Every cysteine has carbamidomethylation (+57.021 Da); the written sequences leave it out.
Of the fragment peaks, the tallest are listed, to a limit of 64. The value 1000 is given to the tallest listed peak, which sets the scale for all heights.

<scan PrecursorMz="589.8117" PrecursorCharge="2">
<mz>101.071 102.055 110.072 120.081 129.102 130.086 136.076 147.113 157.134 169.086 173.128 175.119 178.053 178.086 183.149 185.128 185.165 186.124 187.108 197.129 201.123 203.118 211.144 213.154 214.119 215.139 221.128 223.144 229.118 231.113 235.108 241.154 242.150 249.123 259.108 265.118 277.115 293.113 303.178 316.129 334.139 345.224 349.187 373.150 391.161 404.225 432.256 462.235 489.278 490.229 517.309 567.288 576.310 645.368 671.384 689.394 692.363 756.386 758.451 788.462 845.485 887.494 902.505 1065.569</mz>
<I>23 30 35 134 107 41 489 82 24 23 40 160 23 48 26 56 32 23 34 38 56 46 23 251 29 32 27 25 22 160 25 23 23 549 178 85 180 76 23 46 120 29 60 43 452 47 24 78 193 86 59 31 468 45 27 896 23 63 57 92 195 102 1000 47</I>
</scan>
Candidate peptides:
1) [+42.0106]-AYGGVLSGSAVR (confidence 0.85)
Precursor mass error: -0.2 ppm
Share of listed intensity explained: 72%
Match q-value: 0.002
Order taken from the database: A10-V11
Ion assignments:
immonium Y 136.076
LS-CO internal 173.128
y1 175.119
LS internal 201.123
GGV internal 214.119
a2 249.123
b2-H2O 259.108
b2 277.115
b3-H2O 316.129
b3 334.139
y3 345.224
b4-H2O 373.150
b4 391.161
y4 432.256
a5 462.235
y5 489.278
b5 490.229
y6 576.310
y7-H2O 671.384
y7 689.394
y8 788.462
y9 845.485
y10 902.505
y11 1065.569

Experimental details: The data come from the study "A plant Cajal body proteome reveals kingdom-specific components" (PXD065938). The specimen is from Nicotiana benthamiana. Conditions of this sample: material: leaf; extract: streptavidin-enriched biotinylated proteins; treatment: biotin labelling; method: Q Exactive HF, top7; pooled peak list. Protein digestion was performed with trypsin. Fragments with a clear isotope pattern were recalculated as singly charged ions.